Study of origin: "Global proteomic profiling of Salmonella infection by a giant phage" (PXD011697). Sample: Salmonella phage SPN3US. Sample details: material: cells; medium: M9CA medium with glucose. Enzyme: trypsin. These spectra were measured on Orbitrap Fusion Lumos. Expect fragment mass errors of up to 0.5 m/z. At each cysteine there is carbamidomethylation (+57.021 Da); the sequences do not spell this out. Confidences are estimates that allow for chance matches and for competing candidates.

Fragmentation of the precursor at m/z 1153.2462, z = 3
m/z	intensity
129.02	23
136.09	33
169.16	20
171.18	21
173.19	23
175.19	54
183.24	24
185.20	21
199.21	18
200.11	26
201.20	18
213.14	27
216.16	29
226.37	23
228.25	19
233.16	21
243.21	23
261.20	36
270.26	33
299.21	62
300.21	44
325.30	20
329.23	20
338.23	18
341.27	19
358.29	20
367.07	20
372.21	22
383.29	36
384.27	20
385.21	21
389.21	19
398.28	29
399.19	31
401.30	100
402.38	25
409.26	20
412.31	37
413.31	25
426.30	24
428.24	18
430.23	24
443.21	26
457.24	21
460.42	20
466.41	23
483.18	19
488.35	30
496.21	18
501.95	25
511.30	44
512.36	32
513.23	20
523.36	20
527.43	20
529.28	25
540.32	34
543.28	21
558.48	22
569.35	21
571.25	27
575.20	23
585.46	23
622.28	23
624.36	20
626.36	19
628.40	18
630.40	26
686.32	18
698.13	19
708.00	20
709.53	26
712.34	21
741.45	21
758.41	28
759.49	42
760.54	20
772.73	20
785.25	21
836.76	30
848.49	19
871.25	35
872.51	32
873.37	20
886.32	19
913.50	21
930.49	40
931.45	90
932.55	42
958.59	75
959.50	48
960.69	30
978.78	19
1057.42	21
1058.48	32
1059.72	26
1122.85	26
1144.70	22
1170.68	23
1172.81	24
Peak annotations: 136.09 imm(Y), 171.18 b2, 175.19 y1, 299.21 b3, 398.28 b4, 401.30 y3, 402.38 y3 isotope, 511.30 b5, 529.28 y4, 626.36 b6, 630.40 y5, 741.45 b7, 758.41 y6, 958.59 y8, 959.50 y8 isotope, 1144.70 b21++, 1170.68 y10
Interpretation: VAQVLDDLQNSQNDLAAYNSQLVSLQTQPER 99%
Modifications: none | Mass error: +1.3 ppm | Explained intensity: 24% | Cleavages seen: 13 of 30 | Precursor neutral mass: 3456.717 Da